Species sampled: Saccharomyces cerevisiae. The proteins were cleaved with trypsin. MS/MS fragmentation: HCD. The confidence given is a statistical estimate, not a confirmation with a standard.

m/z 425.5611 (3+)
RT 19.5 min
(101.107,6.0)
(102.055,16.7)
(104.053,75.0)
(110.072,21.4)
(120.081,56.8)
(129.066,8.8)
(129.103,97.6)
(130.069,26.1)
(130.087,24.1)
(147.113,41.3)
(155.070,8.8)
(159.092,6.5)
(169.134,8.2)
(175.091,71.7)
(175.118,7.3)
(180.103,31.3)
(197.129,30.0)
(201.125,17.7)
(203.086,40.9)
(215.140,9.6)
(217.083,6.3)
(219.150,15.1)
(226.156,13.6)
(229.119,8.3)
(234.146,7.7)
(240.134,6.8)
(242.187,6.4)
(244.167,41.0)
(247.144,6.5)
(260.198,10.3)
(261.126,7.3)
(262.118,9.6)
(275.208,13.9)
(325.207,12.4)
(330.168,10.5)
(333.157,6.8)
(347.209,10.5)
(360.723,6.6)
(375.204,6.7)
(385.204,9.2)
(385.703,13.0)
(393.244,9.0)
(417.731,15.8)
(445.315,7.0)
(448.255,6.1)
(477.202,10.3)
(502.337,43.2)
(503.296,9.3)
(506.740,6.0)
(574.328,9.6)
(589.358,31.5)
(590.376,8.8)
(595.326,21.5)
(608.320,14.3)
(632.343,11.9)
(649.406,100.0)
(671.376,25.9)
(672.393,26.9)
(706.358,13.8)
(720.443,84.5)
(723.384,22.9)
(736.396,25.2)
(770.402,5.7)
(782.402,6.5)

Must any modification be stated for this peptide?
Nope.

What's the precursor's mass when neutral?
1273.661 Da, from (m/z − 1.00728) × 3.

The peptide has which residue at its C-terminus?
Lysine, i.e. K.

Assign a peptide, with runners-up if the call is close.
VEFVEPPKDSK (99%)

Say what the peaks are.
[(147.11, "y1"), (234.15, "y2"), (175.09, "y3 2+"), (574.33, "y5"), (671.38, "y6"), (229.12, "b2"), (129.10, "y1-H2O"), (130.09, "y1-NH3"), (782.40, "y7-H2O"), (201.13, "a2"), (101.11, "immonium K"), (102.06, "immonium E"), (120.08, "immonium F")]
Probable second peptide in the scan: MAFGGLKK [z=2] - b2 203.09, y2 275.21, y4 445.32, y5 502.34, y6 649.41, y7 720.44